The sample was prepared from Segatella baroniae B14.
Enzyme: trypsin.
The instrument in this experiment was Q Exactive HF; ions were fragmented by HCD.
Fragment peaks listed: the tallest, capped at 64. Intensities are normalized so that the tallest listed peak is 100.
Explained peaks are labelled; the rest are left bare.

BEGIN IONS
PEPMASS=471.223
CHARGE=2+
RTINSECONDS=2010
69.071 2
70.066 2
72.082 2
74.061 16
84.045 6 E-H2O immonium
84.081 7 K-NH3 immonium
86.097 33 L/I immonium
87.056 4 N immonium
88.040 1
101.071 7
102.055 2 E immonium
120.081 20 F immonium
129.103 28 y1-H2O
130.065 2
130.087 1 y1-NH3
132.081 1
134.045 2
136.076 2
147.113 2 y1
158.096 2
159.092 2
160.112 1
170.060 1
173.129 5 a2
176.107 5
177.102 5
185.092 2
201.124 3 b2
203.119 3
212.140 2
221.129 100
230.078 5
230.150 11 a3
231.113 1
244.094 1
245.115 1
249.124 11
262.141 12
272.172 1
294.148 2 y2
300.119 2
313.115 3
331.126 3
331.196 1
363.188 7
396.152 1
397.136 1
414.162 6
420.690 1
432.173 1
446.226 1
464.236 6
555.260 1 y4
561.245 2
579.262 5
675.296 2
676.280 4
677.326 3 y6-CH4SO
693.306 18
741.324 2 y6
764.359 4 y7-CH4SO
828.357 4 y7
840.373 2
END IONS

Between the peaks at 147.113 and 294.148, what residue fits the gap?
A residue mass of 147.035, that of methionine (M) with oxidation, matches the observed gap of 147.035.

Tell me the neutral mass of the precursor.
The value is 940.431 Da, the product of (m/z − 1.00728) and 2.

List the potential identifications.
ISGENFM(ox)K (almost certain)

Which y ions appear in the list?
y1, y2, y4, y6 and y7.

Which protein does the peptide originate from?
TonB-dependent receptor (PBR_0283, D8DV04), residues 600 to 607.